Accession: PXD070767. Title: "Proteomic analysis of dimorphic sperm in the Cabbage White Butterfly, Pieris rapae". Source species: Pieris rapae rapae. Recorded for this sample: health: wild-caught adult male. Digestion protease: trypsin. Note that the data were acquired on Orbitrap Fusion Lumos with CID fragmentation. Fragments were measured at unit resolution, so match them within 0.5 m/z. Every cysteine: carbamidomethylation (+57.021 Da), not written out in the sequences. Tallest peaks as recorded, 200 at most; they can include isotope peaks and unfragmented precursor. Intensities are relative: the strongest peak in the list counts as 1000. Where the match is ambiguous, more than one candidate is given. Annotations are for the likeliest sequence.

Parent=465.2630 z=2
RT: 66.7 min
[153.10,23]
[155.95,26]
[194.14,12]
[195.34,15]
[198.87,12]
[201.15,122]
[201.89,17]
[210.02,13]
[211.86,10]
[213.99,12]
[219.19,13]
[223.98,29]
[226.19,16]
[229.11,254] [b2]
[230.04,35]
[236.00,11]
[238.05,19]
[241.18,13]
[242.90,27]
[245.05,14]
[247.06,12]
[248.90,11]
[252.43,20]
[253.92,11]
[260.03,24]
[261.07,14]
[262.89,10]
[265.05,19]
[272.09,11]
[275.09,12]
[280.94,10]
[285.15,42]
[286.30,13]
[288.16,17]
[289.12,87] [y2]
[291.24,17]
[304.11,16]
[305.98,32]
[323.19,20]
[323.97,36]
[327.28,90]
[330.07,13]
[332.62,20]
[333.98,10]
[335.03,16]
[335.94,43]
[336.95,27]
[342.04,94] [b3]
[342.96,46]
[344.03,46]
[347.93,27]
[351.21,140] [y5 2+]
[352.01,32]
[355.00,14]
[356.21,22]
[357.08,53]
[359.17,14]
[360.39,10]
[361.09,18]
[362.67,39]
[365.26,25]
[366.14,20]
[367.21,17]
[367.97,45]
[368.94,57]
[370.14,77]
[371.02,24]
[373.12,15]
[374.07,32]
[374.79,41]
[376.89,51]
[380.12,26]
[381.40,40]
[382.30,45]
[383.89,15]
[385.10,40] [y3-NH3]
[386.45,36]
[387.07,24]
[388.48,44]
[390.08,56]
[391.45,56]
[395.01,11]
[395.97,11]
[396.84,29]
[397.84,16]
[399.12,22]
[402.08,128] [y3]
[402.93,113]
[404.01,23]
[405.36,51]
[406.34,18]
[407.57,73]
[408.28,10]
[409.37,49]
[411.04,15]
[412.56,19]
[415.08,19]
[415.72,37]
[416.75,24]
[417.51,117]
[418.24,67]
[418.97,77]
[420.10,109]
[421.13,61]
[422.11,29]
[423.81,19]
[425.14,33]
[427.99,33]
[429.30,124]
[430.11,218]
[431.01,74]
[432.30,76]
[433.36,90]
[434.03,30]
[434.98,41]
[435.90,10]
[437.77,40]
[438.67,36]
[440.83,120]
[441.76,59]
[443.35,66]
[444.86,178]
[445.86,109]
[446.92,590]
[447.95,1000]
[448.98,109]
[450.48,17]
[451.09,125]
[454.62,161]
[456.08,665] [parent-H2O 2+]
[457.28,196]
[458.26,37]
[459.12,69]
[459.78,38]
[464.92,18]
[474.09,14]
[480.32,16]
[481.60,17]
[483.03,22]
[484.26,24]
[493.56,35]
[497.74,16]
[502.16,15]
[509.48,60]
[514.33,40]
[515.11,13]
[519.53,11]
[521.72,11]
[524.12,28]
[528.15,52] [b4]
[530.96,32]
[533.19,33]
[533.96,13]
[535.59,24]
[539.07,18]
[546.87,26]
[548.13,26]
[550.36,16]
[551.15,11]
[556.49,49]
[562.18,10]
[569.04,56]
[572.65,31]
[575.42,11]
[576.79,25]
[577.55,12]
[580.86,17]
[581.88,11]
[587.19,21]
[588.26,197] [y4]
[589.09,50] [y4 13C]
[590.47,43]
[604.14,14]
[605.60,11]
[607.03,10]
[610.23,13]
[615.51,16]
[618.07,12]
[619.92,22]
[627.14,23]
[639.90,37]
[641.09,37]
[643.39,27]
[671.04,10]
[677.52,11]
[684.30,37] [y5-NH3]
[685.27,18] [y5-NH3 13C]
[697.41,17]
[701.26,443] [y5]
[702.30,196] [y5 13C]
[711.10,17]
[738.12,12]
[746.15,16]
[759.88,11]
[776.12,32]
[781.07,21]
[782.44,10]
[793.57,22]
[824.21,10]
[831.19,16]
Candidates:
  VELWLNR	0.80
  VEIWLNR	0.10
Observed mass: 928.511 Da